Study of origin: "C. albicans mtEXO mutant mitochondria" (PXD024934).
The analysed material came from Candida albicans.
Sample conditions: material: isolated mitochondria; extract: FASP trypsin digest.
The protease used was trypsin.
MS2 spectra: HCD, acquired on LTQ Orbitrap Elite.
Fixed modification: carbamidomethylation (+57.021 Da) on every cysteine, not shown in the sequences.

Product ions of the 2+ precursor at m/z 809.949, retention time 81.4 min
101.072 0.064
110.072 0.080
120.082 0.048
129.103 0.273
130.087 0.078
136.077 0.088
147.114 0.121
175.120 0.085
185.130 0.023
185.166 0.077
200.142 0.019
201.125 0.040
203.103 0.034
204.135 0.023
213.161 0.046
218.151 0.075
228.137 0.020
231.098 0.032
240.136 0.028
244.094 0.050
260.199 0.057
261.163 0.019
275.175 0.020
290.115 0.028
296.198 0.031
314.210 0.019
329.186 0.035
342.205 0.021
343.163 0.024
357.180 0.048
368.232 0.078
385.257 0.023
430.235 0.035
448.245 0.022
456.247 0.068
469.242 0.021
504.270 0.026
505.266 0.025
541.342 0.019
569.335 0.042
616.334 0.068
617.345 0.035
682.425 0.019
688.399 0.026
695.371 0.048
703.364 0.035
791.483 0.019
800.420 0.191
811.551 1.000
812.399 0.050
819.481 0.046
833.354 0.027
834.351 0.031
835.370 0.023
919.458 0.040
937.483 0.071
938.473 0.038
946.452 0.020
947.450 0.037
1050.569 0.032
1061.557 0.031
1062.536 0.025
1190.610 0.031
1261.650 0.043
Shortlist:
* LVQDLLHPSPATEAK (99%)
Explained intensity: 46% | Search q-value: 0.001 | From protein: Small ribosomal subunit protein eS27 (RPS27, A0A1D8PTI7) | Position in protein: 3-17 | Neutral mass: 1617.883 Da | Peptide ends: one end was not made by the enzyme
Peak annotations: y1 at 147.114, y2 at 218.151, y4 at 448.245, y6 at 616.334, y7 at 703.364, y8 at 800.420, y9 at 937.483, y9(2+) at 469.242, y10 at 1050.569, b2 at 213.161, b4 at 456.247, b5 at 569.335, b6 at 682.425, b7 at 819.481, y1-18 at 129.103, y1-17 at 130.087, y2-18 at 200.142, y2-17 at 201.125, y3-18 at 329.186, y4-18 at 430.235, y9-18 at 919.458, y12-17 at 1261.650, y13-17(2+) at 695.371, a2 at 185.166, a7 at 791.483, internal-DLL at 342.205, internal-VQD at 343.163, internal-QDL at 357.180, Imm-Q at 101.072, Imm-H at 110.072